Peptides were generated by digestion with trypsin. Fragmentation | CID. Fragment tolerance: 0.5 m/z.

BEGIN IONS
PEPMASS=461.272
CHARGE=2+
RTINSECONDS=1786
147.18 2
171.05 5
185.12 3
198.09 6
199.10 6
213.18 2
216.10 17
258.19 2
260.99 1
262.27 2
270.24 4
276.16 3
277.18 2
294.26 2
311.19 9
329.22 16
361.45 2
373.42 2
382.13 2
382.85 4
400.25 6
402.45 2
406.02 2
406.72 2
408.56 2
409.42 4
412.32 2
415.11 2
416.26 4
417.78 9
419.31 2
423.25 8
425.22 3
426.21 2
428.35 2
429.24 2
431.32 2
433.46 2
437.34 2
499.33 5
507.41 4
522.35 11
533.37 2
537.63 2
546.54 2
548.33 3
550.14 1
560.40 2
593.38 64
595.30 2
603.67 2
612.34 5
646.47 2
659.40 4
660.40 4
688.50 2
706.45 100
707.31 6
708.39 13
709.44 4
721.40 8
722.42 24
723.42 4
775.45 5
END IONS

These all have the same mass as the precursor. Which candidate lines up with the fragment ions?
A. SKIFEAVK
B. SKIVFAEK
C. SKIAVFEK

The answer is C. For the b and y ions, the match counts are 7 for A, 10 for B and 13 for C.

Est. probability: 0.99
Interpreted peaks: 706.45 is y6; 593.38 is y5; 216.10 is b2; 329.22 is b3; 522.35 is y4; 417.78 is y7^2; 311.19 is b3-H2O; 423.25 is y3; 707.31 is y6+i; 400.25 is b4; 199.10 is b2-NH3; 198.09 is b2-H2O; 775.45 is b7; 499.33 is b5; 276.16 is y2; 646.47 is b6; 147.18 is y1; 258.19 is y2-H2O